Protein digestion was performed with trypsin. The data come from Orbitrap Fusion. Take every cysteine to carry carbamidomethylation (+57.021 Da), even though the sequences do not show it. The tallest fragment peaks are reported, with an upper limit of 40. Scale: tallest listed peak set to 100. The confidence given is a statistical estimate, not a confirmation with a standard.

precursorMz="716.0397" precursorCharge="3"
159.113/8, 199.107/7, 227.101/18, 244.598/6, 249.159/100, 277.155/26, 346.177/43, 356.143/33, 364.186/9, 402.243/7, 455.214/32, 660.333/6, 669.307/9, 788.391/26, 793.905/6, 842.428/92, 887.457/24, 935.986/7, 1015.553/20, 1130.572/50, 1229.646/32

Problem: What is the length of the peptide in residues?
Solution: 18 residues.

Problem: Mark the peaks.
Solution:
y3 +NLR 402.243
y5 +EE 660.333
y6 +Q 788.391
y7 +V 887.457
y8 +K 1015.553
y9 +D 1130.572
y10 +V 1229.646
y13(2+) +EEV 793.905
y14(2+) +P 842.428
b2 +YI 277.155
b3 +S 364.186
b3-H2O 346.177
a2 249.159
int PE-CO 199.107
int PE 227.101
int PEE 356.143
int VPEE 455.214
int PEEVVD 669.307

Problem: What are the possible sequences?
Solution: YISVPEEVVDKVQEENLR
Est. probability: 0.99

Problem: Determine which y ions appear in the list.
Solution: y3, y5, y6, y7, y8, y9, y10, y13 and y14.